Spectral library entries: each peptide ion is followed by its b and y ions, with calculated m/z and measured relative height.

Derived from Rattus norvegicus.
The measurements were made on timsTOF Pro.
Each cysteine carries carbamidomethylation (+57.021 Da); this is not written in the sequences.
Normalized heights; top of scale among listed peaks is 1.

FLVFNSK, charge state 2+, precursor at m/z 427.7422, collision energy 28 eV
234.145;0.363 <y2>,261.160;0.156 <b2>,348.188;0.253 <y3>,495.256;0.462 <y4>
594.325;1.000 <y5>,707.409;0.747 <y6>

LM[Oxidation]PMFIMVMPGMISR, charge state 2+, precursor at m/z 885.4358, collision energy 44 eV
261.127;0.771 <b2>,358.180;0.094 <b3>,489.220;0.635 <b4>,660.350;0.208 <y6>
749.372;0.281 <b6>,791.390;0.698 <y7>,880.413;0.354 <b7>,890.459;1.000 <y8>
1021.499;0.500 <y9>,1134.583;0.667 <y10>,1509.745;0.490 <y13>

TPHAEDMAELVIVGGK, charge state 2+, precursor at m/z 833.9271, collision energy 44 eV
261.156;0.841 <y3>,360.224;0.744 <y4>,407.204;0.720 <b4>,473.308;1.000 <y5>
651.273;0.792 <b6>,814.503;0.610 <y8>,853.351;0.524 <b8>,885.540;0.622 <y9>
982.393;0.744 <b9>,1095.478;0.780 <b10>,1131.608;0.537 <y11>,1194.546;0.427 <b11>
1260.650;0.122 <y12>,1307.630;0.451 <b12>

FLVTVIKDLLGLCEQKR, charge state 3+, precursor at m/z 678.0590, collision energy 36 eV
560.315;0.162 <y4>,616.327;1.000 <y10^2>,680.374;0.509 <y11^2>,736.916;0.543 <y12^2>
736.931;0.330 <b13^2>,836.974;0.353 <y14^2>,886.509;0.364 <y15^2>,890.451;0.208 <y7>
943.051;0.520 <y16^2>,1003.535;0.127 <y8>,1231.646;0.150 <y10>

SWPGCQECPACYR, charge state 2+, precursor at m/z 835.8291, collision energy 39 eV
274.119;1.000 <b2>,371.171;0.104 <b3>,498.213;0.510 <y3>,569.250;0.781 <y4>
588.224;0.542 <b5>,666.303;0.635 <y5>,716.282;0.375 <b6>,826.333;0.667 <y6>
845.325;0.552 <b7>,955.376;0.479 <y7>,1005.355;0.667 <b8>,1083.435;0.469 <y8>
1243.465;0.115 <y9>,1300.487;0.583 <y10>,1397.540;0.396 <y11>

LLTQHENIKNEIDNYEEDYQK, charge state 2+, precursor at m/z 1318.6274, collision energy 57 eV
438.235;0.648 <y3>,553.262;1.000 <y4>,722.383;0.736 <b6>,949.510;0.472 <b8>
974.410;0.517 <y7>,1316.564;0.352 <y10>,1320.691;0.231 <b11>,1445.607;0.406 <y11>

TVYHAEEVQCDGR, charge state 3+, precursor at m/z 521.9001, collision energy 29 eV
232.140;0.122 <y2>,286.645;0.136 <b5^2>,347.167;0.160 <y3>,351.166;0.101 <b6^2>
364.187;0.102 <b3>,415.688;0.106 <b7^2>,501.246;0.136 <b4>,507.198;1.000 <y4>
572.283;0.156 <b5>,600.757;0.077 <y10^2>,635.257;0.642 <y5>,682.288;0.157 <y11^2>
695.291;0.058 <b12^2>,701.325;0.352 <b6>,731.823;0.071 <y12^2>,734.325;0.082 <y6>
830.368;0.510 <b7>,863.368;0.096 <y7>,929.436;0.162 <b8>,992.410;0.108 <y8>
1057.495;0.043 <b9>,1063.447;0.103 <y9>

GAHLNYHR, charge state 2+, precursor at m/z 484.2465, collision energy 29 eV
266.125;0.358 <b3>,312.178;0.679 <y2>,475.241;1.000 <y3>,493.252;0.377 <b5>
589.284;0.880 <y4>,656.315;0.384 <b6>,702.368;0.635 <y5>

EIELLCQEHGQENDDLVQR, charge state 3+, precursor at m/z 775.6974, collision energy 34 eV
372.177;0.744 <b3>,485.261;0.350 <b4>,515.330;0.325 <y4>,598.345;0.367 <b5>
605.282;0.624 <b10^2>,655.808;0.171 <y11^2>,745.384;0.427 <y6>,758.375;0.367 <b6>
790.854;0.419 <b13^2>,859.427;0.410 <y7>,864.374;1.000 <y14^2>,920.916;0.632 <y15^2>
977.458;0.872 <y16^2>,1041.979;0.863 <y17^2>,1310.608;0.444 <y11>

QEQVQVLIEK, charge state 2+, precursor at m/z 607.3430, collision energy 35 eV
258.108;0.611 <b2>,386.167;0.516 <b3>,485.235;0.437 <b4>,502.324;0.500 <y4>
601.392;1.000 <y5>,613.294;0.198 <b5>,729.451;0.190 <y6>,828.519;0.492 <y7>
956.578;0.389 <y8>,1085.620;0.151 <y9>

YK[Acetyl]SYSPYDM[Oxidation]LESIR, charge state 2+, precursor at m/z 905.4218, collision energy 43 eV
334.176;0.812 <b2>,375.235;0.661 <y3>,421.208;0.830 <b3>,504.278;0.618 <y4>
584.271;0.618 <b4>,617.362;0.418 <y5>,671.304;0.618 <b5>,764.397;0.321 <y6>
768.356;0.497 <b6>,879.424;0.230 <y7>,931.420;0.321 <b7>,1042.487;0.333 <y8>
1139.540;1.000 <y9>,1226.572;0.527 <y10>,1306.566;0.400 <b10>,1389.635;0.315 <y11>
1435.609;0.218 <b11>,1476.667;0.055 <y12>

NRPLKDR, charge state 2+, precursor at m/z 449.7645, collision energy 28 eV
271.151;0.810 <b2>,481.288;0.976 <b4>,531.325;1.000 <y4>,609.383;0.690 <b5>
628.378;0.881 <y5>,724.410;0.476 <b6>